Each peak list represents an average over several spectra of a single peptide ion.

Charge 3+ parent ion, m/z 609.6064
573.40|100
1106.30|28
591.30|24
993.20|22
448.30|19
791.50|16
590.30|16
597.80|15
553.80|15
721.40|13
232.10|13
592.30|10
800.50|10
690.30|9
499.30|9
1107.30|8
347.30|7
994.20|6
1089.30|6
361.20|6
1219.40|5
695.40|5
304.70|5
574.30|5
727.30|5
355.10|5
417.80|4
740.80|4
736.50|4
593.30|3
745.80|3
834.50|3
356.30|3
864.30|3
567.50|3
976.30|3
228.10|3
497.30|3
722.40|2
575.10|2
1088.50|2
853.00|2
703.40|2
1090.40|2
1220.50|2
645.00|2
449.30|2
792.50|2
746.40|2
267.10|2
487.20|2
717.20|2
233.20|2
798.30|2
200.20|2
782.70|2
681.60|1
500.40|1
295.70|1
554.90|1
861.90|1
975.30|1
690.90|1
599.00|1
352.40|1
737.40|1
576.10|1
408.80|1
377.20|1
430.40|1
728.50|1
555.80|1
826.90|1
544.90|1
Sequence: NLQMDDFELLC(+57.02)TDGR 99%
PTMs: carbamidomethylation on C11
Formula: C75H119N21O28S2
Calculated monoisotopic mass: 1825.7975 Da
Protein: Ovotransferrin (P02789)
Protein positions: 579-593
Species: Gallus gallus
Peaks accounted for:
ion	m/z
b2	228.10
y2	232.10
y5^2	304.70
y3	347.30
y6^2	361.20
y7^2	417.80
y4	448.30
y4 iso1	449.30
b8^2	497.30
b9^2	553.80
y5-H2O	590.30
y5-NH3	591.30
y5-NH3 iso1	592.30
b11^2	690.30
y6-H2O	703.40
y6	721.40
y6 iso1	722.40
y12-H2O^2	727.30
y12^2	736.50
b12^2	740.80
y13-H2O^2	791.50
y13^2	800.50
y7	834.50
b7	864.30
b8-NH3	976.30
b8	993.20
b8 iso1	994.20
b9-H2O	1088.50
b9	1106.30
b9 iso1	1107.30
b10	1219.40
b10 iso1	1220.50

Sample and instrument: Sample source (organism): Gallus gallus. The fragmentation method was CID. Fragment masses are of low resolution, good to about 0.5 m/z.